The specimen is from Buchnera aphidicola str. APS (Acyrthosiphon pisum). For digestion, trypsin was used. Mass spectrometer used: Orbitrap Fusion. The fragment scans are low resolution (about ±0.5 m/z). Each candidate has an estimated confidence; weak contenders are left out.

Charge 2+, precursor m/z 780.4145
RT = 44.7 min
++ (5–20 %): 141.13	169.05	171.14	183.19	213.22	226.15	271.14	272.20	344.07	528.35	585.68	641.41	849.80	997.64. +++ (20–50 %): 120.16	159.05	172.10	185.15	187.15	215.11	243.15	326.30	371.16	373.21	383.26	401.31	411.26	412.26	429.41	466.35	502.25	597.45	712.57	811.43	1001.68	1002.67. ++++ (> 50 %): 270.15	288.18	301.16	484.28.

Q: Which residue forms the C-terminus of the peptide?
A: That is lysine (K).

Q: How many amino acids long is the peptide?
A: The peptide is 14 residues long.

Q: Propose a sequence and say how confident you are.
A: GNVEYWVALVQPGK
Estimated confidence: secure, 99%
Alternative assignments: none

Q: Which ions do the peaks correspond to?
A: 301.16 -> y(3); 429.41 -> y(4); 528.35 -> y(5); 641.41 -> y(6); 712.57 -> y(7); 811.43 -> y(8); 997.64 -> y(9); 172.10 -> b(2); 187.15 -> y(2)-NH3; 411.26 -> y(4)-H2O; 383.26 -> b(4)-NH3; 243.15 -> a(3); 159.05 -> imm W

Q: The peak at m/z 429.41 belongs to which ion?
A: The peak at m/z 429.41 is assigned to y(4), which represents the last 4 residues (QPGK), charge 1+.

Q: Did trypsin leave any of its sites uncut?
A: No site was missed.